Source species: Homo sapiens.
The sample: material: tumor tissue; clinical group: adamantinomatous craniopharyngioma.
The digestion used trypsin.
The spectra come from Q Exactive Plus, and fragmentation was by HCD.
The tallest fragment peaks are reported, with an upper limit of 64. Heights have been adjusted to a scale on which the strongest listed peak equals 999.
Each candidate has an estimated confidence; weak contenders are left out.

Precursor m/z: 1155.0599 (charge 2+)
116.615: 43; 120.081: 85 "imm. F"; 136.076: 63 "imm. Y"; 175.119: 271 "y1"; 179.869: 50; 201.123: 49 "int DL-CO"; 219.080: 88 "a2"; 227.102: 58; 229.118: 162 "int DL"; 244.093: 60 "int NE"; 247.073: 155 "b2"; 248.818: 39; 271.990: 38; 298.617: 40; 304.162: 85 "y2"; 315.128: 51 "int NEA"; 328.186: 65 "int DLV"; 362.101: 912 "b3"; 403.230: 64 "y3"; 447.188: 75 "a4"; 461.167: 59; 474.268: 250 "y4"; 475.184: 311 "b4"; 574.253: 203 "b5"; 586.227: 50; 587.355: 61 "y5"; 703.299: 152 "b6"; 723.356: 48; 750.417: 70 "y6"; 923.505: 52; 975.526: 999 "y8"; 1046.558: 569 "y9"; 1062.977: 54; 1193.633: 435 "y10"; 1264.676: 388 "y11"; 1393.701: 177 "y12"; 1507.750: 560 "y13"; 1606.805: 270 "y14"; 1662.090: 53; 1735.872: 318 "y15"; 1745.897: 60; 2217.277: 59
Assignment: DMDLVEVNEAFAPQYLAVER, 99%
Modified residues: none | Calculated mass: 2308.1045 Da | Intensity explained: 91% | From protein: 3-ketoacyl-CoA thiolase, mitochondrial (ACAA2, P42765) | Protein's organism: Homo sapiens | Neutral mass: 2308.105 Da | Stretches of unproven order: D1-M2, P13-Q14